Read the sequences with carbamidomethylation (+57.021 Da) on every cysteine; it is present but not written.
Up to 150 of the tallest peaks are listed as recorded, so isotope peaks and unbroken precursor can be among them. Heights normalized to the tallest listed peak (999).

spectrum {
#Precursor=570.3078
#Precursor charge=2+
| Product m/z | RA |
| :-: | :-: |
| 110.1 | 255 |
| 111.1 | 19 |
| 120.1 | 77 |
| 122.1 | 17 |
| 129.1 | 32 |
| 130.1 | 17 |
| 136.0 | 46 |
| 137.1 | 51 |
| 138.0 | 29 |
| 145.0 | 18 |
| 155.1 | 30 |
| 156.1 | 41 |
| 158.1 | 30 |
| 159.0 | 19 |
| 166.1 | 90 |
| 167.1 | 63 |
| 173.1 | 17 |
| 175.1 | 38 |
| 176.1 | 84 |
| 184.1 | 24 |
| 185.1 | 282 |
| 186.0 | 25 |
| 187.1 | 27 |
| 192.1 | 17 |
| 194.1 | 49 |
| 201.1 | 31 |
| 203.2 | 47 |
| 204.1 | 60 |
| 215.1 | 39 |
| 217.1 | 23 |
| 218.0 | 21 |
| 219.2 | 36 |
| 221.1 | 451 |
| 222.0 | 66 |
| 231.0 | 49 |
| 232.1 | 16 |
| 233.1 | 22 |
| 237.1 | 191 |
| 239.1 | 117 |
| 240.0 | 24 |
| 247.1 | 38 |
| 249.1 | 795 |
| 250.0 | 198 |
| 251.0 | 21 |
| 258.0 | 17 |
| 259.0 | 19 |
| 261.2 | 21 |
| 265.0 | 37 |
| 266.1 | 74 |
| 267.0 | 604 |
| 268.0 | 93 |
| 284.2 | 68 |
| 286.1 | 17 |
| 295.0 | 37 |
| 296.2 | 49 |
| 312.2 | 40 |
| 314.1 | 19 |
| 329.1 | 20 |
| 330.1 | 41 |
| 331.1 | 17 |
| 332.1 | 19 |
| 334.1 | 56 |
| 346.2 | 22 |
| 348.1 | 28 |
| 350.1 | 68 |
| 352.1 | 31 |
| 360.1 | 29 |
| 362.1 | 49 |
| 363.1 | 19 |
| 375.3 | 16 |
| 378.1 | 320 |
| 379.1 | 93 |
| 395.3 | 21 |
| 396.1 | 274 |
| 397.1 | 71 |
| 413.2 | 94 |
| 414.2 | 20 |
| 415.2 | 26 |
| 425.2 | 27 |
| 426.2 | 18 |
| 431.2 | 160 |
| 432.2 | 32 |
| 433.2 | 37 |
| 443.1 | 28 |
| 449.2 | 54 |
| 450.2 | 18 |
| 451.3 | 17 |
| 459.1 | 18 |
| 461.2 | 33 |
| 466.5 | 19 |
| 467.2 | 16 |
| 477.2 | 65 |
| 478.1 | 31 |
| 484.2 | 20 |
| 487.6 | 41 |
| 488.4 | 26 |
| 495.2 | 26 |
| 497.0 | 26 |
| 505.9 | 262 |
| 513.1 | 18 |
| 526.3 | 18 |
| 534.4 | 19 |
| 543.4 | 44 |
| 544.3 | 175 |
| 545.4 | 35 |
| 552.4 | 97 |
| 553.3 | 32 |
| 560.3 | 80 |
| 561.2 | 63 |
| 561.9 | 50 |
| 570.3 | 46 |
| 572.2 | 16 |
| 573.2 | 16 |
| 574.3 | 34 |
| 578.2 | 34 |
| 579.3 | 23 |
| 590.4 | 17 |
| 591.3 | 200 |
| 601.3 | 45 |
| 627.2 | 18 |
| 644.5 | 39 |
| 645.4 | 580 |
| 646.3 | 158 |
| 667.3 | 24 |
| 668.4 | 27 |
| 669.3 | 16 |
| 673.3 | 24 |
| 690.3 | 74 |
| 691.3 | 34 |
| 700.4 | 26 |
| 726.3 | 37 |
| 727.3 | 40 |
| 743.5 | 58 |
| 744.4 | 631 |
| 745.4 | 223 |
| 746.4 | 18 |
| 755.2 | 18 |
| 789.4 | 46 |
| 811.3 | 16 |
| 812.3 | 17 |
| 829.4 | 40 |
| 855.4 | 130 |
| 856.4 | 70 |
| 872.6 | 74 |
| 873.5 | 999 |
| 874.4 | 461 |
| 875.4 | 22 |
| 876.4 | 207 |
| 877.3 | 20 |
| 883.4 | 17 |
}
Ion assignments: [(185.1, "y1+ +R(+10)"), (284.2, "y2+ +V"), (431.2, "y3+ +F"), (544.3, "y4+ +I"), (645.4, "y5+ +T"), (744.4, "y6+ +V"), (873.5, "y7+ +E"), (505.9, "y8++ +H"), (267.0, "b2+ +EH"), (396.1, "b3+ +E"), (495.2, "b4+ +V"), (413.2, "y3-H2O+"), (855.4, "y7-H2O+"), (249.1, "b2-H2O+"), (378.1, "b3-H2O+"), (477.2, "b4-H2O+"), (578.2, "b5-H2O+"), (239.1, "a2+"), (110.1, "immonium H"), (120.1, "immonium F"), (379.1, "b3-H2O+ isotope"), (397.1, "b3+ isotope"), (432.2, "y3+ isotope"), (545.4, "y4+ isotope"), (646.3, "y5+ isotope"), (745.4, "y6+ isotope"), (874.4, "y7+ isotope")]
Sequence: EHEVTIFVR(+10)
Reliability: confident
Calculated monoisotopic mass: 1138.6010 Da; Intensity explained: 57%; Stretches of unproven order: none

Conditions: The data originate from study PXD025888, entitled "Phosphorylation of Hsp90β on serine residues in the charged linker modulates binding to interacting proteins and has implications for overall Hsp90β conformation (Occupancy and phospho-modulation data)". Sample: Homo sapiens. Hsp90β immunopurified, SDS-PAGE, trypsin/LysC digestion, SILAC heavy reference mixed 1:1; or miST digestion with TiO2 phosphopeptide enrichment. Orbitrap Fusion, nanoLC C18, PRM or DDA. The instrument in this experiment was Orbitrap Fusion. Fragment tolerance: 0.5 m/z.